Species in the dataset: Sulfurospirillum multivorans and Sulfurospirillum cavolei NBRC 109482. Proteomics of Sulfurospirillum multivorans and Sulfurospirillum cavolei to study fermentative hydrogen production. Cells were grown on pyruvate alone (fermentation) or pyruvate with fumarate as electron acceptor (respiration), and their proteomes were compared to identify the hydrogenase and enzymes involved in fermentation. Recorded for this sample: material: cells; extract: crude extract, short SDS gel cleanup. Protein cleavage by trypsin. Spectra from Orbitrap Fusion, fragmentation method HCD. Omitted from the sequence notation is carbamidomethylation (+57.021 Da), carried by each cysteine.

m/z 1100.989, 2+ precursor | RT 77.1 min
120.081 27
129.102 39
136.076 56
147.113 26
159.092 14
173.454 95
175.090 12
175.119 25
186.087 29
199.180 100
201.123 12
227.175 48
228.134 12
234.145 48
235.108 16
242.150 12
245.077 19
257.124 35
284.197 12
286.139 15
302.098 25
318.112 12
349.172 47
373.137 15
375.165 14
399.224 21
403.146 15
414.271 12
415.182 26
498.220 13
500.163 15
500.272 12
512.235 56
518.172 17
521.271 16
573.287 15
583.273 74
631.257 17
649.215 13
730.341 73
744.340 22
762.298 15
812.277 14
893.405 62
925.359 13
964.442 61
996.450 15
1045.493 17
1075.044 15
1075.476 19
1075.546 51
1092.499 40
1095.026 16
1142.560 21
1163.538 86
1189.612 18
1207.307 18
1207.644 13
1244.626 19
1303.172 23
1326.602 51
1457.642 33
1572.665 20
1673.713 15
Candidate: IIGDETDMYAQAYFAYDSK, probability 0.99
PTMs: none
Theoretical neutral mass: 2199.9671 Da
Cleavages seen: 17 of 18
Neutral mass: 2199.963 Da
Ion assignments:
120.081 27 imm. F
129.102 39 y1-H2O+
136.076 56 imm. Y
147.113 26 y1+
159.092 14 ?
173.454 95 ?
175.090 12 ?
175.119 25 ?
186.087 29 ?
199.180 100 a2+
201.123 12 ?
227.175 48 b2+
228.134 12 ?
234.145 48 y2+
235.108 16 YA internal
242.150 12 ?
245.077 19 DE internal
257.124 35 ?
284.197 12 b3+
286.139 15 IGD internal
302.098 25 GDE internal
318.112 12 ?
349.172 47 y3+
373.137 15 ?
375.165 14 ?
399.224 21 b4+
403.146 15 GDET internal
414.271 12 ?
415.182 26 IGDE internal
498.220 13 ?
500.163 15 ?
500.272 12 ?
512.235 56 y4+
518.172 17 ?
521.271 16 ?
573.287 15 ?
583.273 74 y5+
631.257 17 ?
649.215 13 ?
730.341 73 y6+
744.340 22 b7+
762.298 15 ?
812.277 14 ?
893.405 62 y7+
925.359 13 ?
964.442 61 y8+
996.450 15 ?
1045.493 17 ?
1075.044 15 ?
1075.476 19 y9-NH3+
1075.546 51 ?
1092.499 40 y9+
1095.026 16 ?
1142.560 21 ?
1163.538 86 y10+
1189.612 18 ?
1207.307 18 ?
1207.644 13 ?
1244.626 19 ?
1303.172 23 ?
1326.602 51 y11+
1457.642 33 y12+
1572.665 20 y13+
1673.713 15 y14+